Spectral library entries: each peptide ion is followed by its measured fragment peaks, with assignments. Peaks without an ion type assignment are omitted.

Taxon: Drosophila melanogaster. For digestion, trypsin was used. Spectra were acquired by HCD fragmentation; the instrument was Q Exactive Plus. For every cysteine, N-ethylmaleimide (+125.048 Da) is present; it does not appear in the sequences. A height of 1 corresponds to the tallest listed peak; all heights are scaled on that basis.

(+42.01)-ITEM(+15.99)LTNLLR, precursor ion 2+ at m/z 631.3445
128.107 <1.00>[a1] 175.119 <0.21>[y1] 229.155 <0.25>[a2] 239.139 <0.34>[b2-H2O] 257.150 <0.20>[b2] 288.203 <0.09>[y2]
515.329 <0.11>[y4] 533.228 <0.09>[b4] 599.346 <0.15>[y5-NH3] 616.378 <0.36>[y5] 729.460 <0.26>[y6] 812.499 <0.15>[y7-CH4SO]
876.498 <0.22>[y7] 941.541 <0.30>[y8-CH4SO] 1005.539 <0.40>[y8] 1042.588 <0.12>[y9-CH4SO] 1106.588 <0.17>[y9]
Confidence: high